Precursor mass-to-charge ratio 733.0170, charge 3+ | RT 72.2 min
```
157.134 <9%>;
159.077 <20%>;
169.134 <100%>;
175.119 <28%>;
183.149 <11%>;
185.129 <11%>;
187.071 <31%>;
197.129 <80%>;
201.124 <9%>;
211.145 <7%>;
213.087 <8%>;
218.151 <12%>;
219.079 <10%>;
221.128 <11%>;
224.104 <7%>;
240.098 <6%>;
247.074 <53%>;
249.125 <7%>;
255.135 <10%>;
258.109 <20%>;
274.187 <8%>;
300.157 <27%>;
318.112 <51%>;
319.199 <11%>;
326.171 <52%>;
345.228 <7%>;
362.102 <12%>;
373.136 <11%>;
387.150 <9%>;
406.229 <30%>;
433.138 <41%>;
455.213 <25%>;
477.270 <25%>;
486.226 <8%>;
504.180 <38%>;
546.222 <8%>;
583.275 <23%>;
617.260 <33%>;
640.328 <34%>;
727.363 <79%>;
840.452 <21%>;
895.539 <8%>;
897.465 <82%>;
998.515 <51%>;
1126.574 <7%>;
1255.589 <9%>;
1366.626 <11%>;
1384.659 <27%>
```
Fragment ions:
mz,ion
218.151,y(2)
319.199,y(3)
406.229,y(4)
477.270,y(5)
640.328,y(6)
727.363,y(7)
840.452,y(8)
897.465,y(9)
998.515,y(10)
1126.574,y(11)
1384.659,y(13)
187.071,b(2)
318.112,b(3)
433.138,b(4)
504.180,b(5)
617.260,b(6)
201.124,y(2)-NH3
159.077,a(2)
157.134,internal-AL-CO
169.134,internal-PV-CO
183.149,internal-LP-CO
185.129,internal-AL
197.129,internal-PV
211.145,internal-LP
219.079,internal-DM-CO
240.098,internal-EQ-H2O
247.074,internal-DM
258.109,internal-EQ
300.157,internal-DAL
326.171,internal-PVE
362.102,internal-DMD
387.150,internal-EEQ
455.213,internal-PVEE
583.275,internal-PVEEQ
Match: ADMDALPVEEQTGLSYASTAK, probability 0.99
PTMs: none
Molecular formula: C93H149N23O36S
Error: +1.6 ppm
Bonds covered: 16 of 20
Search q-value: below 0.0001

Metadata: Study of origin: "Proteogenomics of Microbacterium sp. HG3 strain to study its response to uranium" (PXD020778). The biological material was derived from Microbacterium sp. Experimental condition: strain: HG3. Protease for the digest: trypsin. The peptides were measured on Q Exactive HF.